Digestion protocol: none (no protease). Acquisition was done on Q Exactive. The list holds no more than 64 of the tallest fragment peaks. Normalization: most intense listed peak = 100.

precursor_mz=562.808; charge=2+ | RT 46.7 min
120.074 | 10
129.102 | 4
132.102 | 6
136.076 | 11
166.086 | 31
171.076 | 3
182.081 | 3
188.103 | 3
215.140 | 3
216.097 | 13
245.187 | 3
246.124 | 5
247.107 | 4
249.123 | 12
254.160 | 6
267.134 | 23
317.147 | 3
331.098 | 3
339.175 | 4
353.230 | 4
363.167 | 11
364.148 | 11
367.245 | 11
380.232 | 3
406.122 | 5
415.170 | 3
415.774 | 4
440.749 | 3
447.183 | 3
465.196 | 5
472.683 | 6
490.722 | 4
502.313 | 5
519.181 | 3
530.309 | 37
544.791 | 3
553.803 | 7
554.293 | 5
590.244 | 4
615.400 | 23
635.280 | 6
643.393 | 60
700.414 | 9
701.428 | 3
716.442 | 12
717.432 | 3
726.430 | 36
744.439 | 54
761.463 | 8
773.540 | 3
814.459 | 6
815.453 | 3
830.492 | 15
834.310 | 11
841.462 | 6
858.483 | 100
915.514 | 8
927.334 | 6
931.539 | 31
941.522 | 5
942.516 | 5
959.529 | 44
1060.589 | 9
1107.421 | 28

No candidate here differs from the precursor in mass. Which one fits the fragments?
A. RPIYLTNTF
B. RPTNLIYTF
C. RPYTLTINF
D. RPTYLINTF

A
Count the b and y ions that match: 9 for A, 5 for B, 3 for C and 6 for D.

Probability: 0.99
Fragment ions:
y1 166.086
y2 267.134
b2 254.160
b3 367.245
b4 530.309
b5 643.393
b6 744.439
b7 858.483
b8 959.529
y2-H2O 249.123
y3-H2O 363.167
y3-NH3 364.148
y4-NH3 465.196
b6-H2O 726.430
b7-NH3 841.462
b8-H2O 941.522
a4 502.313
a5 615.400
a6 716.442
a7 830.492
a8 931.539
precursor-H2O 2+ 553.803
precursor-NH3 2+ 554.293
internal TN-CO 188.103
internal LT 215.140
internal TN 216.097
internal TNT 317.147
immonium Y 136.076